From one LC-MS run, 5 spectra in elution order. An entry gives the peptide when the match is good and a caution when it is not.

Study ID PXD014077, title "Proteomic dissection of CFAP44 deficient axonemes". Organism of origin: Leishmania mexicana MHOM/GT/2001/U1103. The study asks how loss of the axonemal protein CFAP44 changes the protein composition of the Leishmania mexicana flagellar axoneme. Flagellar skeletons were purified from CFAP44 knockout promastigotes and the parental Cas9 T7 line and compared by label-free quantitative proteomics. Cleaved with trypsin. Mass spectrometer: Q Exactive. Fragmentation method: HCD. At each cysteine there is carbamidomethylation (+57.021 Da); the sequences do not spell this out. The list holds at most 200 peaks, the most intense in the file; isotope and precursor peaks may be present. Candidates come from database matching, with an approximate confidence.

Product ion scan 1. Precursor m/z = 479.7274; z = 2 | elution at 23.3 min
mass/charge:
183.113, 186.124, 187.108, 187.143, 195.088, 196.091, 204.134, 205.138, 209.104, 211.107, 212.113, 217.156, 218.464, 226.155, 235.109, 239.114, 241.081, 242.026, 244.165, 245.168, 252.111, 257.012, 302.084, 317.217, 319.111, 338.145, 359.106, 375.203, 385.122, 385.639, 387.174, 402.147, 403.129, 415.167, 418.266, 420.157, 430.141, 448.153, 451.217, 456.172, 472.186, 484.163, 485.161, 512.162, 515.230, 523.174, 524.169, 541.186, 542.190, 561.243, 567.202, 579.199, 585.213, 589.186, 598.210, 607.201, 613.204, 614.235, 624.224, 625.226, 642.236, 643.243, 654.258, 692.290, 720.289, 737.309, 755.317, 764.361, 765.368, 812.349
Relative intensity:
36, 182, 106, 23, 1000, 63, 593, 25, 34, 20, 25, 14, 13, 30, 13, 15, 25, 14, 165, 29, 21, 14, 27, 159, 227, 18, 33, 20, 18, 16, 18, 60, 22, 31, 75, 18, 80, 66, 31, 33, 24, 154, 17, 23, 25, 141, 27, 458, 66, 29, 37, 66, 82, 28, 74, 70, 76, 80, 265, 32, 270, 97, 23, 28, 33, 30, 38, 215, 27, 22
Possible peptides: no reliable match
Observed mass: 957.440 Da

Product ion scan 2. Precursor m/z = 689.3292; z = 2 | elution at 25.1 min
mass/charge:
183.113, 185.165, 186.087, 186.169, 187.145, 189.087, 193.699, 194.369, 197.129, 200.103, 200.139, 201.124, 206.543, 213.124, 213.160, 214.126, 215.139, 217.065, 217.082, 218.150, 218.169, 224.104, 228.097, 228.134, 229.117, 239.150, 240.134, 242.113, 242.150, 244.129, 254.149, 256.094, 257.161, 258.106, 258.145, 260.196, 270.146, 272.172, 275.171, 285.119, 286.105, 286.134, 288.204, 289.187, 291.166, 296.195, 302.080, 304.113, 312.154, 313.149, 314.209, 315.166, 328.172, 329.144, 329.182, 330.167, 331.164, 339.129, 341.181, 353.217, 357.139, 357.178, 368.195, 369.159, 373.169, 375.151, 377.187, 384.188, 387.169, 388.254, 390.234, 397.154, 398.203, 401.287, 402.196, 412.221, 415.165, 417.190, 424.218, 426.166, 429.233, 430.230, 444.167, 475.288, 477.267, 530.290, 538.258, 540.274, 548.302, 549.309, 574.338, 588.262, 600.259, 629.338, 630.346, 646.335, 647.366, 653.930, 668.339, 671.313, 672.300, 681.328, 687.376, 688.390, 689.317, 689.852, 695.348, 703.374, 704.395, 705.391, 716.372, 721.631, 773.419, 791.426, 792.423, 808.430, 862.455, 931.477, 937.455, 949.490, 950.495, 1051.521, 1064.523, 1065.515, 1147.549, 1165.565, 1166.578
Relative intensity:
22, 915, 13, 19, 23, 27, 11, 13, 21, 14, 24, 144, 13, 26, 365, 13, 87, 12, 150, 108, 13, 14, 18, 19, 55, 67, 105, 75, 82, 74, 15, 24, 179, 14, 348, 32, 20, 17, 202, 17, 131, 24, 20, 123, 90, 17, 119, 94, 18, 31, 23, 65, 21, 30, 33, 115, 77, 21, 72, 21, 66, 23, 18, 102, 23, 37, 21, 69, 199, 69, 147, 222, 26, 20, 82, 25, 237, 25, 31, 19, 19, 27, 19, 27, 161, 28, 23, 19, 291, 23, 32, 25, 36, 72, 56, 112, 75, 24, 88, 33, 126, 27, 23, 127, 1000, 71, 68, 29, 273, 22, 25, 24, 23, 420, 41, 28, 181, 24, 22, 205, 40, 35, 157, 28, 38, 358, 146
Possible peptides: no peptide assigned
Observed mass: 1376.644 Da
Seems to contain ions of: VITDSASGVASTAAK [z=2] - 213.160 -> b2 | 218.150 -> y2 | 289.187 -> y3 | 314.209 -> b3 | 390.234 -> y4 | 429.233 -> b4 | 477.267 -> y5 | 548.302 -> y6 | 704.395 -> y8 | 791.426 -> y9 | 949.490 -> y11 | 1064.523 -> y12 | 1165.565 -> y13

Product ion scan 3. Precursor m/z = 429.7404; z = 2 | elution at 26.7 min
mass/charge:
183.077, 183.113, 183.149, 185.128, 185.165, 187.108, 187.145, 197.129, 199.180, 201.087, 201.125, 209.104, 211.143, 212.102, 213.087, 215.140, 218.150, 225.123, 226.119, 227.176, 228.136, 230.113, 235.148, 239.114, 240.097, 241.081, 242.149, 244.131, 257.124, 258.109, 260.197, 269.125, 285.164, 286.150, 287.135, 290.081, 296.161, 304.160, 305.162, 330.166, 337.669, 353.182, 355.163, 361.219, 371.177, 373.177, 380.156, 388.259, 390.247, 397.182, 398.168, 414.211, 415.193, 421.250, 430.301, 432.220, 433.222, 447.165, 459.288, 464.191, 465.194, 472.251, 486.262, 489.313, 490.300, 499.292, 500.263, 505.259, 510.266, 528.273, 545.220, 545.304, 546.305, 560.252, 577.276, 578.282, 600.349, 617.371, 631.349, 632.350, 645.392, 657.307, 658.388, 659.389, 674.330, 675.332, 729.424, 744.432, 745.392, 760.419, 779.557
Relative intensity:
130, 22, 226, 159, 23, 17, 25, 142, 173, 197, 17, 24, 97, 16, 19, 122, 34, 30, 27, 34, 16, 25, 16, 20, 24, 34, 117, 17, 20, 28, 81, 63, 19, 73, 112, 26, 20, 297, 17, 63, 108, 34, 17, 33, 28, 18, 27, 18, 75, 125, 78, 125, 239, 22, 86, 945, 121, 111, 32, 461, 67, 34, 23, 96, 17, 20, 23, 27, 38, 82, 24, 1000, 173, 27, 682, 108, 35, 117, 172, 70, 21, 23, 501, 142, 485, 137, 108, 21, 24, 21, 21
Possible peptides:
#1 EALLQER - good, 90%
Formula: C36H63N11O13; Bond coverage: 5 of 6; Observed mass: 857.466 Da; Residues whose order the peaks leave open: E6-R7
Ion assignments: 545.304 -> y4 | 432.220 -> y3 | 658.388 -> y5 | 304.160 -> y2 | 415.193 -> y3-NH3 | 201.087 -> b2 | 199.180 -> internal LL-CO | 546.305 -> y4 13C | 185.128 -> internal AL | 659.389 -> y5 13C | 183.077 -> b2-H2O | 414.211 -> y3-H2O | 433.222 -> y3 13C | 242.149 -> internal LQ | 287.135 -> y2-NH3 | 729.424 -> y6 | 528.273 -> y4-NH3 | 286.150 -> y2-H2O | 227.176 -> internal LL | 258.109 -> internal QE | 230.113 -> internal QE-CO | 240.097 -> internal QE-H2O | 296.161 -> b3-H2O | 305.162 -> y2 13C

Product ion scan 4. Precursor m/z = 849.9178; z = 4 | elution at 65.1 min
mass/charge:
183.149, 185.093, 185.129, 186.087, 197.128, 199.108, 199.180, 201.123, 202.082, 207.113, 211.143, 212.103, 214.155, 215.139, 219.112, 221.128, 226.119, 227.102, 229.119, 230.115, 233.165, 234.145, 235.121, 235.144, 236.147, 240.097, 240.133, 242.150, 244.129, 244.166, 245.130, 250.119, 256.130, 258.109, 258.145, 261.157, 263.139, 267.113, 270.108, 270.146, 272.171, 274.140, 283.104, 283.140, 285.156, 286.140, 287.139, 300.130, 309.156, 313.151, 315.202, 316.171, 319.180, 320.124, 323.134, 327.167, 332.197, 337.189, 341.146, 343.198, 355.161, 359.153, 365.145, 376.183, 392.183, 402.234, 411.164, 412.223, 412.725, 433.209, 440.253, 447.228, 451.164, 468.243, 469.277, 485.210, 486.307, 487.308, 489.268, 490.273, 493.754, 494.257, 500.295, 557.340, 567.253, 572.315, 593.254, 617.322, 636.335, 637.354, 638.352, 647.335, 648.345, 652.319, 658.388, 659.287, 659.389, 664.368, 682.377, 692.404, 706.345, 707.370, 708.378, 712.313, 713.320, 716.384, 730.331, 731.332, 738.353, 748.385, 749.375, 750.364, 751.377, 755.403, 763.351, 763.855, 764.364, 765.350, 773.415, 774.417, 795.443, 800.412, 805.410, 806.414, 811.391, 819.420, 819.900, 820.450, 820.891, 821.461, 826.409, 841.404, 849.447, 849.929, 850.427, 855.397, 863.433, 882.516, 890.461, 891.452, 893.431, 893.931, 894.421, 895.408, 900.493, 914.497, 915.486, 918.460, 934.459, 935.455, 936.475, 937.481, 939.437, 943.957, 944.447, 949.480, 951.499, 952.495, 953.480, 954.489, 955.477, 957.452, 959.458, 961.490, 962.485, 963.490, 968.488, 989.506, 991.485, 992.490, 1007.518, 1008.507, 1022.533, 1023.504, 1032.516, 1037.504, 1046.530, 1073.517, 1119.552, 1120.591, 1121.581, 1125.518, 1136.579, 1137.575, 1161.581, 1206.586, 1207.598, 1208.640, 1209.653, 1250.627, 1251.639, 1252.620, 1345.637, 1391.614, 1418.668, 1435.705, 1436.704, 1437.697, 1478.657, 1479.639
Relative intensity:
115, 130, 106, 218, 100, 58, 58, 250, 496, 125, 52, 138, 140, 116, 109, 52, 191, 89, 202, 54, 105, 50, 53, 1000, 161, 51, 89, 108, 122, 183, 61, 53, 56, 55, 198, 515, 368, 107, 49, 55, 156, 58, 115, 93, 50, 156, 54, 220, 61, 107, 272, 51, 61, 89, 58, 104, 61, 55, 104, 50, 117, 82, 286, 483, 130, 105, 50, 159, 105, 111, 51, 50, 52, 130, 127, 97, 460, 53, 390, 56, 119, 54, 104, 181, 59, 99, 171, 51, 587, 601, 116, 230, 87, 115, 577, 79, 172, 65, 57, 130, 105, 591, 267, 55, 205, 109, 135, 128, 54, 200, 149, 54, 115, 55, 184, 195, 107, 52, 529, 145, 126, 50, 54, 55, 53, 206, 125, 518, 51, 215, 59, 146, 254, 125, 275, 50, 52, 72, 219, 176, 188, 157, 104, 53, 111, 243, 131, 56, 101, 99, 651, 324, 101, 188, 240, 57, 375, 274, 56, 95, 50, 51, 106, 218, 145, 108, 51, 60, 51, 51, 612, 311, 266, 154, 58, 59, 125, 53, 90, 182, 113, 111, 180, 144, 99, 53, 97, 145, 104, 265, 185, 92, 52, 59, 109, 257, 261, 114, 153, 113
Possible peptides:
#1 SNYLDIVECTQLKPQTEEQIAYDTAPLTR - good, 90%
Formula: C147H234N38O52S; Bond coverage: 13 of 28; Observed mass: 3395.642 Da; Residues whose order the peaks leave open: S1-N2, L4-D5, C9-Q19, P26-R29
Ion assignments: 235.144 -> y4-NH3++ | 936.475 -> y8 | 1007.518 -> y9 | 658.388 -> y6 | 773.415 -> y7 | 202.082 -> b2 | 486.307 -> y4 | 937.481 -> y8 13C | 365.145 -> b3 | 1120.591 -> y10 | 557.340 -> y5 | 659.389 -> y6 13C | 593.254 -> b5 | 774.417 -> y7 13C | 392.183 -> internal YLD | 469.277 -> y4-NH3 | 1418.668 -> b12-H2O | 706.345 -> b6 | 327.167 -> internal PQT | 341.146 -> internal QTE-H2O | 934.459 -> b8 | 935.455 -> b8 13C | 359.153 -> internal QTE | 309.156 -> internal PQT-H2O | 989.506 -> y9-H2O | 918.460 -> y8-H2O | 270.146 -> internal TAP | 806.414 -> b7 13C | 755.403 -> y7-H2O | 805.410 -> b7 | 487.308 -> y4 13C | 343.198 -> internal TQL

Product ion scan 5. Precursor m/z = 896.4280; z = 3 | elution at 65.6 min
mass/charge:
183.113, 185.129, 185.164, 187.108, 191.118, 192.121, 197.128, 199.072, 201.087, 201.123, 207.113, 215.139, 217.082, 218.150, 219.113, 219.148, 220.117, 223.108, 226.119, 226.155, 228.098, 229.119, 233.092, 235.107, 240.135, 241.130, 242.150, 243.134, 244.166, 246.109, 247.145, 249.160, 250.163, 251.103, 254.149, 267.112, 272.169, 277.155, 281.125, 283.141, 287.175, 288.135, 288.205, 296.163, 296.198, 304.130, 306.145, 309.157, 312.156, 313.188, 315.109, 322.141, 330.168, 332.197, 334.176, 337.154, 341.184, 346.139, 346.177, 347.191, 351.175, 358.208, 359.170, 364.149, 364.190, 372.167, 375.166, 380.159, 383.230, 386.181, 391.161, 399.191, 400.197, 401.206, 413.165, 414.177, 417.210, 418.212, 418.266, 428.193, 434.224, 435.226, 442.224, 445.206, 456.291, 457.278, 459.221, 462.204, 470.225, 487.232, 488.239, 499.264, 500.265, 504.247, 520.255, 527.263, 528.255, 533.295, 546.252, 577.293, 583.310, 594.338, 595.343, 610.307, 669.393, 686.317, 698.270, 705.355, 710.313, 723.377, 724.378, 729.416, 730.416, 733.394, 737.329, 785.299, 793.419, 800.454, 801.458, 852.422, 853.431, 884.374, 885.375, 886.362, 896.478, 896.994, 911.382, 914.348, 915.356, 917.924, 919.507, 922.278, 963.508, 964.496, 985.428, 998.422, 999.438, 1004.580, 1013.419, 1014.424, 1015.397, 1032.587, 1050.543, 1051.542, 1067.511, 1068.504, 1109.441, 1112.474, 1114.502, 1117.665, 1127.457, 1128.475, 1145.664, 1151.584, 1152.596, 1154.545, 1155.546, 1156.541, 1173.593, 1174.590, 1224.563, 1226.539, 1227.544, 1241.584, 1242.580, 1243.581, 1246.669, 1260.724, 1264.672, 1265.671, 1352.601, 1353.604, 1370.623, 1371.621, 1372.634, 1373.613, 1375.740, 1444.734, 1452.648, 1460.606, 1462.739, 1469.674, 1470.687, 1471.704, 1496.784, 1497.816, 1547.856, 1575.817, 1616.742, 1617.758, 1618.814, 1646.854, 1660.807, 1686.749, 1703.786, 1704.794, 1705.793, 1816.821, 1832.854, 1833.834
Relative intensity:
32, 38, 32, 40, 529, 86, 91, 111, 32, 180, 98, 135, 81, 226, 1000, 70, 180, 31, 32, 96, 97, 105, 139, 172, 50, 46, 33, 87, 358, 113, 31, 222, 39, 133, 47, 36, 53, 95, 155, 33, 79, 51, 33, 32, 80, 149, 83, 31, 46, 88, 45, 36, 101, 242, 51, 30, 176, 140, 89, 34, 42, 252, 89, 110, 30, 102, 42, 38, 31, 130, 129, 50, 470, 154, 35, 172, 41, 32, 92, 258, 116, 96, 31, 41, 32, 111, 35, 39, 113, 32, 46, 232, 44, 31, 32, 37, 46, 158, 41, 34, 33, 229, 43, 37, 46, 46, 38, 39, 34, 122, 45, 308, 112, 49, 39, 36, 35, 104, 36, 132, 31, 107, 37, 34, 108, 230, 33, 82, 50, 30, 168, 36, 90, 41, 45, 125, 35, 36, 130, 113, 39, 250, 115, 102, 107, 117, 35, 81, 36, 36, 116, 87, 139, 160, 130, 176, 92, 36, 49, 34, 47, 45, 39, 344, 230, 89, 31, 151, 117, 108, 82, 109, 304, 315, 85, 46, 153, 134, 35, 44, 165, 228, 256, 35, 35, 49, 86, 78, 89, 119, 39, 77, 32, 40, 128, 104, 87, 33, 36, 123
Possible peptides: no confident match
Observed mass: 2686.262 Da